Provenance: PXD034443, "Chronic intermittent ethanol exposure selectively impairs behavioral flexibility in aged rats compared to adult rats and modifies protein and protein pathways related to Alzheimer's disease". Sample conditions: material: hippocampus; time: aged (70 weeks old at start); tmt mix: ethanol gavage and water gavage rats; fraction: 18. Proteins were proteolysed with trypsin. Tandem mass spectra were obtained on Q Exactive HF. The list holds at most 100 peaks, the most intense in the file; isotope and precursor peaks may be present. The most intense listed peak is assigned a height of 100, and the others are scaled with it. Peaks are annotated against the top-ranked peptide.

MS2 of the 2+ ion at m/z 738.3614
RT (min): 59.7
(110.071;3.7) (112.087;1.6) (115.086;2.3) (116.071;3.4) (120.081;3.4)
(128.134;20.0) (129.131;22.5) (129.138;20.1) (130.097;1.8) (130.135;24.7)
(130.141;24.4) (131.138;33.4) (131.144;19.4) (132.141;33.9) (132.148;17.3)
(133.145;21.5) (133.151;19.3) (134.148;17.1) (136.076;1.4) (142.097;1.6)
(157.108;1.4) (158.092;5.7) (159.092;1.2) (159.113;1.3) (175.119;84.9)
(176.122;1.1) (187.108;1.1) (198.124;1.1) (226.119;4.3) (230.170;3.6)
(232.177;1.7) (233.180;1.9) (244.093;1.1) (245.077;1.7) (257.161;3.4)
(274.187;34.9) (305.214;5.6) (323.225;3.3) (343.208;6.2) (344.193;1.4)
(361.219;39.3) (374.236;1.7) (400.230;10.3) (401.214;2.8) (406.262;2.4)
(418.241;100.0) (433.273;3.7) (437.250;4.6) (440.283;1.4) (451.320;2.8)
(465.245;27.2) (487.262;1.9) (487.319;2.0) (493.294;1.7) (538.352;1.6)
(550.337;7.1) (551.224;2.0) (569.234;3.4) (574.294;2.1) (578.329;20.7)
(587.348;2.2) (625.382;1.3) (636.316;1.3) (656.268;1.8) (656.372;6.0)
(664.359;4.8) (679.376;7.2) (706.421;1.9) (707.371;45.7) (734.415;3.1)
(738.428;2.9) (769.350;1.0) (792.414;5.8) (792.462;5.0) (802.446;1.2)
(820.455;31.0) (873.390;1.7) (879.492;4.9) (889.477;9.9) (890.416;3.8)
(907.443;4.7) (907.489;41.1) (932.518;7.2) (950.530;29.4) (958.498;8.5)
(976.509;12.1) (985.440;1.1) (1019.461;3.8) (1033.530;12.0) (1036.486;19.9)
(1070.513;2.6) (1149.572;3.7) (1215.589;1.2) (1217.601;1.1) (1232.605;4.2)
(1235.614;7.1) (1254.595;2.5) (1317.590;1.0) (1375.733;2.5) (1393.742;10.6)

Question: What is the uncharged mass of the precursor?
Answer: Mass (neutral) 1474.708 Da, computed as (m/z − 1.00728) × 2.

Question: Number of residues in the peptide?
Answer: Residue count: 10.

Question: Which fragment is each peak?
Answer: 112.087 imm(R-NH3) | 128.134 tag reporter | 129.131 tag reporter | 129.138 tag reporter | 130.135 tag reporter | 130.141 tag reporter | 131.138 tag reporter | 131.144 tag reporter | 132.141 tag reporter | 132.148 tag reporter | 133.145 tag reporter | 133.151 tag reporter | 134.148 tag reporter | 157.108 y_1-H2O | 158.092 y_1-NH3 | 159.113 int. SV-CO | 175.119 y_1 | 176.122 y_1+i | 187.108 int. SV | 257.161 y_2-NH3 | 274.187 y_2 | 305.214 whole tag | 343.208 y_3-H2O | 344.193 y_3-NH3 | 361.219 y_3 | 400.230 y_4-H2O | 401.214 y_4-NH3 | 418.241 y_4 | 437.250 a_1 | 465.245 b_1 | 550.337 a_2 | 551.224 y_5-H2O | 569.234 y_5 | 578.329 b_2 | 656.268 y_6 | 679.376 a_3 | 707.371 b_3 | 769.350 y_7 | 792.462 a_4 | 802.446 b_4-H2O | 820.455 b_4 | 879.492 a_5 | 889.477 b_5-H2O | 907.489 b_5

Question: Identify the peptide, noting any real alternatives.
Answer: (+304.21)-C(+57.02)IELSC(+47.98)GSVR
Certainty: strong, 90%